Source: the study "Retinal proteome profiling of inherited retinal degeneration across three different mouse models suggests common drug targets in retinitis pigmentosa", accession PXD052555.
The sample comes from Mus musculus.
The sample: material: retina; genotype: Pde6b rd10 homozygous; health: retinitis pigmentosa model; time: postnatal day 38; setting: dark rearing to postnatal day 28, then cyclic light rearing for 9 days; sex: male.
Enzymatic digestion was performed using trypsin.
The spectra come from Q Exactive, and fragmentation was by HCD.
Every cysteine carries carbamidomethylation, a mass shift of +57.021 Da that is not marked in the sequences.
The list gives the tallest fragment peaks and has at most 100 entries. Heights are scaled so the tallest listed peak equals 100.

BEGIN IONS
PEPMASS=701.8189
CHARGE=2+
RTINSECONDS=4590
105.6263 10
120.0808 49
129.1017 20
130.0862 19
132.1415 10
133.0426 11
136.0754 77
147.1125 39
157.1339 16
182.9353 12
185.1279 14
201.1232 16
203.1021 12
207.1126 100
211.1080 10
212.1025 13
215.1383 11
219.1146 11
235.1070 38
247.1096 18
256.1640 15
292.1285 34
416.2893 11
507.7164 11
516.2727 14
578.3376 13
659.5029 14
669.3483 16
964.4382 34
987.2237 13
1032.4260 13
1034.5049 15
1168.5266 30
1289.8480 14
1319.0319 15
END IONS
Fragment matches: y1 (147.1125); y4 (416.2893); y9 (964.4382); y11 (1168.5266); b2 (235.1070); b3 (292.1285); y1-H2O (129.1017); y1-NH3 (130.0862); a2 (207.1126); F immonium (120.0808); C(cam) immonium (133.0426); Y immonium (136.0754)
Assignment: AYGFSCDGEGVLK
Confidence: probable
Formula: C61H91N15O21S; Calculated monoisotopic mass: 1401.6235 Da; Error: -0.2 ppm; Bonds covered: 5 of 12